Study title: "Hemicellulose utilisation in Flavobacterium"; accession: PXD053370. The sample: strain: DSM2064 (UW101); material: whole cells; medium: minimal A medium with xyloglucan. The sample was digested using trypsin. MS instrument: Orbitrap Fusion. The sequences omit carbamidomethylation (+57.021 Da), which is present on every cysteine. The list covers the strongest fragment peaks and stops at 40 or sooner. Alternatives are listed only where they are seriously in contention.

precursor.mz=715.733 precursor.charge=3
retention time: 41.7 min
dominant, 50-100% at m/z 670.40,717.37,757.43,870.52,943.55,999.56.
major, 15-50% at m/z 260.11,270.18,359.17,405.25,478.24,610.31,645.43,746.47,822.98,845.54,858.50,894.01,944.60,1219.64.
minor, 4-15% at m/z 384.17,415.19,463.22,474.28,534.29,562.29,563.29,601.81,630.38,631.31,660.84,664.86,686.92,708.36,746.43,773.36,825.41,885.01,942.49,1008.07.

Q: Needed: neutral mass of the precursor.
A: 2144.177 Da, where the mass equals 3 times (m/z − 1.00728).

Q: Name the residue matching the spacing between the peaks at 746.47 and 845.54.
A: Spacing 99.07 -> valine (V), residue mass 99.07.

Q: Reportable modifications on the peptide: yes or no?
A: No.

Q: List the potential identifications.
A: MQVAASNALSEVVVTSLGIKK 99%

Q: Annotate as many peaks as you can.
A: b2 260.11, b3 359.17, y12++ 630.38, y6 645.43, y13++ 686.92, y7 746.47, b8 773.36, y16++ 822.98, y8 845.54, y17++ 858.50, y18-H2O++ 885.01, y18++ 894.01, y19++ 943.55, y9 944.60
Probable second peptide in the scan: LVGYELSPVLWR, charge 2, m/z 716.40; its peaks: y3 474.28, b5 562.29, y5 670.40, y6 757.43, y7 870.52, y8 999.56, y10 1219.64